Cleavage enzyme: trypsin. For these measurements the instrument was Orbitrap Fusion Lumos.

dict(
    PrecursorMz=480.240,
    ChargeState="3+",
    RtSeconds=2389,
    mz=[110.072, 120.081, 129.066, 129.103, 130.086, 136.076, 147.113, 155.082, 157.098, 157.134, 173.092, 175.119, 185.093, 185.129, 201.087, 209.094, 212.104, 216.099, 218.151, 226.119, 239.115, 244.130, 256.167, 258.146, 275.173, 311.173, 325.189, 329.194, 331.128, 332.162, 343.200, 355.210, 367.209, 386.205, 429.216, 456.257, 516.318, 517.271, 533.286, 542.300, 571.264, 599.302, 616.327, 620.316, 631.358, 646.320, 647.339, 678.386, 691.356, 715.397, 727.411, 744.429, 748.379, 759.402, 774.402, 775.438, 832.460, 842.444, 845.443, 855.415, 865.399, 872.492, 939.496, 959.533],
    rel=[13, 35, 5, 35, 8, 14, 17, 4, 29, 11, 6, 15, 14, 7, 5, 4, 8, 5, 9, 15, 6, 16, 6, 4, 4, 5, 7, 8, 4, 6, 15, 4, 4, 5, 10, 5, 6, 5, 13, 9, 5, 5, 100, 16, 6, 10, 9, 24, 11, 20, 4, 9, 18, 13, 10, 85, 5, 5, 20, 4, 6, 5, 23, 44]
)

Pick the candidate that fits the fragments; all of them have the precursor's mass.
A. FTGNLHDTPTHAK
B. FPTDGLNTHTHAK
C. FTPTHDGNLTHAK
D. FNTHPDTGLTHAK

Final answer: D, FNTHPDTGLTHAK. Tally of matched b and y ions: 5 for A, 5 for B, 6 for C and 8 for D.

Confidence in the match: confident, 99%
Peak identities:
110.072 H immonium
120.081 F immonium
129.103 y1-H2O+
130.086 y1-NH3+
147.113 y1+
218.151 y2+
355.210 y3+
456.257 y4+
646.320 y12++
727.411 y7+
842.444 y8+
939.496 y9+